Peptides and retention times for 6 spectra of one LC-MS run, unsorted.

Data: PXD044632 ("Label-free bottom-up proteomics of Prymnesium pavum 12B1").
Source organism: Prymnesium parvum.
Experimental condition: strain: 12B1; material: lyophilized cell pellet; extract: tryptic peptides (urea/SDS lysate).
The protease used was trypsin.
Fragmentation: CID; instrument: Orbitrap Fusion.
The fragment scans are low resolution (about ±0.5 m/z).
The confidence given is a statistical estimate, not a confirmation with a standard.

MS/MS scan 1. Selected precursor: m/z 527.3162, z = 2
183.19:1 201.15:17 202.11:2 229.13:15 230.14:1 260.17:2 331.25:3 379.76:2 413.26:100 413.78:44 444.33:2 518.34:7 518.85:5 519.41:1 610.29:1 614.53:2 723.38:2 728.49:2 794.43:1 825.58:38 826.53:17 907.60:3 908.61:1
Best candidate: DLPNGILALK
Chance of being right: 99%
Fragment annotation: y8^2 = 413.26 | y8 = 825.58 | a2 = 201.15 | y8 iso1 = 826.53 | b2 = 229.13 | precursor-H2O^2 = 518.34 | b9 = 907.60 | y3 = 331.25 | y4 = 444.33 | b7 = 723.38 | y2 = 260.17 | b9 iso1 = 908.61 | b6 = 610.29 | b8 = 794.43
Recorded at 92.0 min

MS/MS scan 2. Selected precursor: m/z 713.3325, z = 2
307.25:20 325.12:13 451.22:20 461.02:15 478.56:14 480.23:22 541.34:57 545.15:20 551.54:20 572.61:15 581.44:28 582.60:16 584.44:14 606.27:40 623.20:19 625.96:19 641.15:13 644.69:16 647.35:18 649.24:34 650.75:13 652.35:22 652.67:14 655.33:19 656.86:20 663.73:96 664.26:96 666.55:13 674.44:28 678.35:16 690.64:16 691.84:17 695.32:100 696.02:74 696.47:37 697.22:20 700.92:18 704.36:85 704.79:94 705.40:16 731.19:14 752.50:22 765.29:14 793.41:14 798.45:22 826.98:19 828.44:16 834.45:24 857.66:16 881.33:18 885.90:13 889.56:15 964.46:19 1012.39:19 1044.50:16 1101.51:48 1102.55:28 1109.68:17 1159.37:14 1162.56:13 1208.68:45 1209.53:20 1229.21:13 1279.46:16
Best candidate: VPQGYEGNTFDAK
Chance of being right: 99%
Fragment annotation: y6 = 695.32 | y12^2 = 664.26 | precursor-H2O^2 = 704.79 | y10 = 1101.51 | b11 = 1208.68 | b6 = 674.44 | y10 iso1 = 1102.55 | y5 = 581.44 | y7 = 752.50 | y4 = 480.23 | b5 = 545.15 | b11 iso1 = 1209.53 | b3-H2O = 307.25 | y10^2 = 551.54 | y8 = 881.33 | b12 = 1279.46 | b8-NH3 = 828.44 | y9 = 1044.50 | y6-NH3 = 678.35 | b3 = 325.12
Recorded at 51.3 min

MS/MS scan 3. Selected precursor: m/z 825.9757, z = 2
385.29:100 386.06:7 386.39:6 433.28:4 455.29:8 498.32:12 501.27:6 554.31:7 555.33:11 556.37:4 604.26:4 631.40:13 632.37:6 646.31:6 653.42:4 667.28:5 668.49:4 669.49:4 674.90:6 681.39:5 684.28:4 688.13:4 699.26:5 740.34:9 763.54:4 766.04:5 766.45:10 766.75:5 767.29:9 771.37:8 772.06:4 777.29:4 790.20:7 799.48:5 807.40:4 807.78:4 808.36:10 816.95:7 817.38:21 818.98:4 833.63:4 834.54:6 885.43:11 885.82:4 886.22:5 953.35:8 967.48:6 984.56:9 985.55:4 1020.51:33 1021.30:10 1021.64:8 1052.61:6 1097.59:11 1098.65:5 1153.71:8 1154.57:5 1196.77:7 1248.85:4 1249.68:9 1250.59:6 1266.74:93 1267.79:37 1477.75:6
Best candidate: GVQGIVIVNSEGIPIR
Chance of being right: 99%
Fragment annotation: y3 = 385.29 | b13 = 1266.74 | b13 iso1 = 1267.79 | y4 = 498.32 | y8 = 885.43 | y5 = 555.33 | y10 = 1097.59 | b8 = 766.45 | b13-NH3 = 1249.68 | y9 = 984.56 | y7 = 771.37 | b5 = 455.29 | b12 = 1153.71 | y11 = 1196.77 | precursor-H2O^2 = 816.95 | b6 = 554.31 | b13-NH3 iso1 = 1250.59 | y14-NH3 = 1477.75 | b12 iso1 = 1154.57 | y10 iso1 = 1098.65 | y5 iso1 = 556.37 | y9 iso1 = 985.55
Recorded at 90.6 min

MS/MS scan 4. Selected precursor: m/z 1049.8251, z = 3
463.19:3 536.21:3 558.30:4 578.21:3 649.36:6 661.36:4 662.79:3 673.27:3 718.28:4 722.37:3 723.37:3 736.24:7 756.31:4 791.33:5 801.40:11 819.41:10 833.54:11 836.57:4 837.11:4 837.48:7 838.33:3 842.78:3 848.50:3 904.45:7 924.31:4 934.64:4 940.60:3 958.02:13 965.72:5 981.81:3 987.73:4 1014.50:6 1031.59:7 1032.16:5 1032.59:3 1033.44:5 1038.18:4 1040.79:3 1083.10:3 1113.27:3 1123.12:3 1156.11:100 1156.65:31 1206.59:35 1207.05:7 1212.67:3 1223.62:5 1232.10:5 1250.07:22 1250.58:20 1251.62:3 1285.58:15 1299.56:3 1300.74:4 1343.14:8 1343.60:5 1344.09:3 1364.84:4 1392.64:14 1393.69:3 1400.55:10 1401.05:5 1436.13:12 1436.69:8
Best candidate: LYADDASTPVSINEAAHPYEVAPSTQSADK
Chance of being right: 99%
Fragment annotation: y22^2 = 1156.11 | y23^2 or b23^2 = 1206.59 | b24^2 or y24^2 = 1250.07 | y25^2 = 1285.58 | y13 = 1392.64 | y18^2 or y28^3 = 958.02 | y28^2 = 1436.13 | y8 = 833.54 | y27^2 = 1400.55 | b8-H2O = 819.41 | y26^2 = 1343.14 | y9 = 904.45 | b8 = 837.48 | y19^2 = 1014.50 | b10 = 1033.44 | b25^2 = 1300.74 | y16^2 = 836.57 | b26^2 = 1364.84 | b5 = 578.21 | b4 = 463.19 | y13 iso1 = 1393.69 | b8 iso1 = 838.33
Recorded at 81.2 min

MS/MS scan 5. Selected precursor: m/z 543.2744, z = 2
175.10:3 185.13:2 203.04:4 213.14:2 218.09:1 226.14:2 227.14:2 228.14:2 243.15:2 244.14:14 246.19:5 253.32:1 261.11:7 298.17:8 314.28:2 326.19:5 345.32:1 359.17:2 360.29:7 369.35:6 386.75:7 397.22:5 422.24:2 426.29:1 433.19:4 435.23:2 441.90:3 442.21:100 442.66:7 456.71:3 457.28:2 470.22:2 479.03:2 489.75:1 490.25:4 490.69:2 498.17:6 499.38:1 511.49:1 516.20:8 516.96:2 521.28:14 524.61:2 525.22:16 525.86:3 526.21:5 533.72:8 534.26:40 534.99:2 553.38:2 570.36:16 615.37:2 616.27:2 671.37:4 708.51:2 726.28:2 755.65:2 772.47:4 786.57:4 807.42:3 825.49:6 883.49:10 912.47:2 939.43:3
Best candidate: DSPDTPIVNK
Chance of being right: 99%
Fragment annotation: y8^2 = 442.21 | precursor-H2O^2 = 534.26 | y5 = 570.36 | y2-NH3 = 244.14 | y8 = 883.49 | b5 = 516.20 | y3 = 360.29 | y2 = 261.11 | b8 = 825.49 | b5-H2O = 498.17 | b4-H2O = 397.22 | b2 = 203.04 | y6 = 671.37 | y7 = 786.57 | a2 = 175.10 | b9 = 939.43 | b8-H2O = 807.42 | b2-H2O = 185.13
Recorded at 33.9 min

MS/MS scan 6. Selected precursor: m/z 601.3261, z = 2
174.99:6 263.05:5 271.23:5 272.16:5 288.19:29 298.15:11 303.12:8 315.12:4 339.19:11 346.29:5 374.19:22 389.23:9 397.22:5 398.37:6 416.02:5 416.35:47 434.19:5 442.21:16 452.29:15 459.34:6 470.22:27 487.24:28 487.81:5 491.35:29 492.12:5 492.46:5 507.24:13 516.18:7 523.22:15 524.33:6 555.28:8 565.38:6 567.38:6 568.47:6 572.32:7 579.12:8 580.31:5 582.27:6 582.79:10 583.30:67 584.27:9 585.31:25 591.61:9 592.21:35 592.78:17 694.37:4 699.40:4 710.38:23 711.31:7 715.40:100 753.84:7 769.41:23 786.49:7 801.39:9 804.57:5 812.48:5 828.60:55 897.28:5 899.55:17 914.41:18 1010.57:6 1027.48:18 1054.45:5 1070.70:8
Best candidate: MGNALLWQLR
Chance of being right: 99%
Fragment annotation: y5 = 715.40 | b6-NH3 = 583.30 | y6 = 828.60 | y3 = 416.35 | precursor-H2O^2 = 592.21 | y2 = 288.19 | b5 = 487.24 | b5-NH3 = 470.22 | y4-NH3 = 585.31 | b7-NH3 = 769.41 | b4 = 374.19 | b9 = 1027.48 | b8 = 914.41 | y7 = 899.55 | y8^2 = 507.24 | b6-NH3 iso1 = 584.27 | b3 = 303.12 | y9 = 1070.70 | a6 = 572.32 | b7 = 786.49 | b6-H2O = 582.27 | b9-NH3 = 1010.57 | y1 = 174.99 | a4 = 346.29 | y2-NH3 = 271.23
Recorded at 96.8 min